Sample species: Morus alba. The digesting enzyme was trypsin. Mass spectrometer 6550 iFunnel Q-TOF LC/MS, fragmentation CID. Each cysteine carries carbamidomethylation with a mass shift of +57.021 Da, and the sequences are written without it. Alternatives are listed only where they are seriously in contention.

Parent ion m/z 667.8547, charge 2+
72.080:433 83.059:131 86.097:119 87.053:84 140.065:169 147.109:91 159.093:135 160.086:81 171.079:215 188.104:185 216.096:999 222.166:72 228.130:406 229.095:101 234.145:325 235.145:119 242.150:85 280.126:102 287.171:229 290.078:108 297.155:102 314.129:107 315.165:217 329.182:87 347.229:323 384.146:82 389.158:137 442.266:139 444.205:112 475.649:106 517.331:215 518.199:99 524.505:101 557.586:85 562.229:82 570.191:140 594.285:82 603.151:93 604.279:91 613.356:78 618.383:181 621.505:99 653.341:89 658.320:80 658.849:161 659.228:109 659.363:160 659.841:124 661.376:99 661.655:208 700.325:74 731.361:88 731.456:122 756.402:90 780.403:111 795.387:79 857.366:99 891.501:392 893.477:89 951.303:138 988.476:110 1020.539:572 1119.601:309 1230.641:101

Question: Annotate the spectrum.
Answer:
234.15 y2
347.23 y3
517.33 y5
618.38 y6
731.46 y7
891.50 y8
1020.54 y9
1119.60 y10
216.10 b2
315.17 b3
444.21 b4
988.48 b9
297.16 b3-H2O
857.37 b8-H2O
188.10 a2
287.17 a3
658.85 precursor-H2O 2+
290.08 internal EC
72.08 imm(V)
86.10 imm(L/I)

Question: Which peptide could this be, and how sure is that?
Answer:
#1 NTVECITGIISK 99%
Looks chimeric with: INTLLQGYSGIR/2 at m/z 667.88, with b3 329.18, b4 442.27, y7 780.40, y8 893.48